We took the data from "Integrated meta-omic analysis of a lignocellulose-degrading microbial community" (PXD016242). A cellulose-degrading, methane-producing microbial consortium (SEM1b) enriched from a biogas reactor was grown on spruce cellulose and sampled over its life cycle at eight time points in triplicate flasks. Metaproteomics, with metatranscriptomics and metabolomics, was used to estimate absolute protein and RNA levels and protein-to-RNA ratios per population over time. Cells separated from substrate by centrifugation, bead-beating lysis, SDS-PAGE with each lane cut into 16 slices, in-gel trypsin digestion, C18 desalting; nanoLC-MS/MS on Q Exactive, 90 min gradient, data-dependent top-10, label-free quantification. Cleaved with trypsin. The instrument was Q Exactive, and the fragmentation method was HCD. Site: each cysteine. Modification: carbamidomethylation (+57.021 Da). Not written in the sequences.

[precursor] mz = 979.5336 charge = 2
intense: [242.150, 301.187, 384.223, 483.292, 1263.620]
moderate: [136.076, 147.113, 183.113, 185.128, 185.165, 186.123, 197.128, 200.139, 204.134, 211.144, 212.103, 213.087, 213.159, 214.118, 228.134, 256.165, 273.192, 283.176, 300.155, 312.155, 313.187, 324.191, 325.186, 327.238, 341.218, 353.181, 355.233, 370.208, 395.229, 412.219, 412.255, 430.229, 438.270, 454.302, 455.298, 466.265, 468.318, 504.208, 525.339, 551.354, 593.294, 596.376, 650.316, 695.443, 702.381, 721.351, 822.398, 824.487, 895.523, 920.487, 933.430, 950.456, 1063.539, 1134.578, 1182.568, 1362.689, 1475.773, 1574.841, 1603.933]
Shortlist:
* AALQVLVEAIQTAGYEPGK, probability 0.99
Chemical formula: C88H144N22O28 | Monoisotopic mass: 1957.0520 Da | Error: +0.3 ppm | Intensity explained: 79% | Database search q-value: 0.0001 | Protein match: Enolase (eno, B5Y9E0) | Residues: 221-239 | Protein's organism: Coprothermobacter proteolyticus | Measured neutral mass: 1957.053 Da | Stretches of unproven order: A1-L3
Peak identities: 147.113 = y1 +K | 204.134 = y2 +G | 301.187 = y3 +P | 430.229 = y4 +E | 593.294 = y5 +Y | 650.316 = y6 +G | 721.351 = y7 +A | 822.398 = y8 +T | 950.456 = y9 +Q | 1063.539 = y10 +I | 1134.578 = y11 +A | 1263.620 = y12 +E | 1362.689 = y13 +V | 1475.773 = y14 +L | 1574.841 = y15 +V | 256.165 = b3 +AAL | 384.223 = b4 +Q | 483.292 = b5 +V | 596.376 = b6 +L | 695.443 = b7 +V | 824.487 = b8 +E | 895.523 = b9 +A | 186.123 = y2-H2O | 283.176 = y3-H2O | 412.219 = y4-H2O | 933.430 = y9-NH3 | 466.265 = b5-NH3 | 455.298 = a5 | 185.128 = int(AL) | 185.165 = int(VL-CO) | 200.139 = int(QV-CO) | 213.159 = int(VL) | 228.134 = int(QV) | 242.150 = int(LQ) | 300.155 = int(VEA) | 313.187 = int(ALQ) | 341.218 = int(LQV) | 412.255 = int(ALQV) | 454.302 = int(LQVL) | 136.076 = immonium Y